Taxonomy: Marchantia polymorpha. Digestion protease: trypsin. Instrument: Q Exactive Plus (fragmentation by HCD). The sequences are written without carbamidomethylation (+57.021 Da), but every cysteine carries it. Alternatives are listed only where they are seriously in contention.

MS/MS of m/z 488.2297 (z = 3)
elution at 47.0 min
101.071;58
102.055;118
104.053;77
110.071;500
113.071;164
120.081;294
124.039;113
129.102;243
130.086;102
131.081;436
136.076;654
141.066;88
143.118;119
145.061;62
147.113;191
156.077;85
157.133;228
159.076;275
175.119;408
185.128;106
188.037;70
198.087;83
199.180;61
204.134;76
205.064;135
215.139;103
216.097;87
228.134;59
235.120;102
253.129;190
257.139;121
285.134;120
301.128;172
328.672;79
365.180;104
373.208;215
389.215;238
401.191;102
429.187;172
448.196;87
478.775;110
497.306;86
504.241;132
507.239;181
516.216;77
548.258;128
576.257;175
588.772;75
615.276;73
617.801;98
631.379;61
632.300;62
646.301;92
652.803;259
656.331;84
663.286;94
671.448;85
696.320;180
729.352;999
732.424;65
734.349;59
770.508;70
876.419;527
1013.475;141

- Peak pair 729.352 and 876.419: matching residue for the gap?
  Measured gap 147.067 versus residue mass 147.068: a match to phenylalanine (F).

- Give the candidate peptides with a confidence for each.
  ASGAYHFPQDVDR
Match probability: 99%
Other possibilities: n/a

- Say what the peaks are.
  Q immonium = 101.071; H immonium = 110.071; F immonium = 120.081; a2 = 131.081; Y immonium = 136.076; b2-H2O = 141.066; SG internal = 145.061; b2 = 159.076; y1 = 175.119; b3-H2O = 198.087; b3 = 216.097; HF-CO internal = 257.139; HF internal = 285.134; YH internal = 301.128; y6^2 = 365.180; y3 = 389.215; GAYH internal = 429.187; YHF internal = 448.196; y4 = 504.241; y8^2 = 507.239; y9^2 = 588.772; y5-NH3 = 615.276; y5 = 632.300; y11^2 = 652.803; y12^2 = 696.320; y6 = 729.352; y7 = 876.419; y8 = 1013.475

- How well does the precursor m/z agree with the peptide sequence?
  A theoretical m/z of 488.2285 puts the error at +2.4 ppm.

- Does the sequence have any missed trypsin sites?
  No, none.

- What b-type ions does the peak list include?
  b2 and b3.

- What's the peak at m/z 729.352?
  Peak at m/z 729.352, assigned y6: the last 6 residues (PQDVDR), charge 1+.